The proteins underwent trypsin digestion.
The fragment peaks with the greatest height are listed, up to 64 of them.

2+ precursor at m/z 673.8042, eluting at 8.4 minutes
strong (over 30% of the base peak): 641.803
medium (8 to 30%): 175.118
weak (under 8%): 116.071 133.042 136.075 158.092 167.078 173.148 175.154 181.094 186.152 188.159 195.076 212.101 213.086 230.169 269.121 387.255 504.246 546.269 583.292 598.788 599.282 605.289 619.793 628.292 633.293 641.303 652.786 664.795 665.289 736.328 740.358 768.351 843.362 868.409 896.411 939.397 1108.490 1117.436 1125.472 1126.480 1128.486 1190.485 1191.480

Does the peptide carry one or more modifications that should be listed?
Yes. Mods: a TMT 6/10/11-plex tag on the N-terminus, carbamidomethylation on C2 and oxidation on M6.

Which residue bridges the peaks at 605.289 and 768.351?
The gap amounts to 163.062; the matching residue is tyrosine (Y) at residue mass 163.063.

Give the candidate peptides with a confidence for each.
{"[TMT6plex]-NC[Carbamidomethyl]TYQM[Oxidation]ER": "98%"}

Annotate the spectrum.
641.803 p-CH4SO 2+, 175.118 y1, 230.169 cleaved tag, 158.092 y1-NH3, 665.289 p-NH3 2+, 768.351 b4, 740.358 a4, 136.075 Y immonium, 605.289 b3, 664.795 p-H2O 2+, 896.411 b5, 1108.490 b7-CH4SO, 939.397 y7-CH4SO, 504.246 b2, 868.409 a5, 133.042 C(cam) immonium, 843.362 y6

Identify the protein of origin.
40S ribosomal protein SA (HaLaN_08023, A0A699YSZ8, Haematococcus lacustris), residues 34 to 41.

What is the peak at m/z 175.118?
The peak at m/z 175.118 is y1: the last residue (R), charge 1+.

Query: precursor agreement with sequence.
Expected m/z 673.8052; deviation -1.4 ppm.